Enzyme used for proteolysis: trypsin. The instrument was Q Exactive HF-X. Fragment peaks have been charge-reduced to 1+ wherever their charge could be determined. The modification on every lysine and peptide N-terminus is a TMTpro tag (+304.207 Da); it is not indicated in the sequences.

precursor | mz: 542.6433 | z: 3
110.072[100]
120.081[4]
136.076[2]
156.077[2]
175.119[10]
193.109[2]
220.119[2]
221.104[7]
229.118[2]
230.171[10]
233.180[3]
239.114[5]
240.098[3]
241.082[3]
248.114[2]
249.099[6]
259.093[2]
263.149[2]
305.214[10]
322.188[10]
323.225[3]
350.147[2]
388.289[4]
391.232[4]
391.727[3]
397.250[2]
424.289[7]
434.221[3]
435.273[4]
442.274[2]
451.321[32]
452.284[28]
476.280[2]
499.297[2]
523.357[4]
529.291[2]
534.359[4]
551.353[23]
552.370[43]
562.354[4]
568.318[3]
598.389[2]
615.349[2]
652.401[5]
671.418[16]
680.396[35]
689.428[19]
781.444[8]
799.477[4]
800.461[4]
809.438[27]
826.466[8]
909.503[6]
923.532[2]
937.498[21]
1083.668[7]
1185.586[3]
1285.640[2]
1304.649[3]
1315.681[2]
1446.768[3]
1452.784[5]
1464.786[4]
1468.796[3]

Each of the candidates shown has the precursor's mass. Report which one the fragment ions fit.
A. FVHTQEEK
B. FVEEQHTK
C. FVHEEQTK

It's B: FVEEQHTK.

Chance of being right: 0.99
Interpreted peaks: Imm-H (110.07); Imm-F (120.08); internal HT-H2O (221.10); internal VE (229.12); internal HT (239.11); internal EE-H2O (241.08); internal EE (259.09); cleaved tag (305.21); a1 (424.29); y1 (451.32); b1 (452.28); a2 (523.36); y2-H2O (534.36); b2 (551.35); y2 (552.37); a3 (652.40); y3-H2O (671.42); b3 (680.40); y3 (689.43); a4 (781.44); y4-H2O (799.48); y4-NH3 (800.46); b4 (809.44); a5 (909.50); b5 (937.50)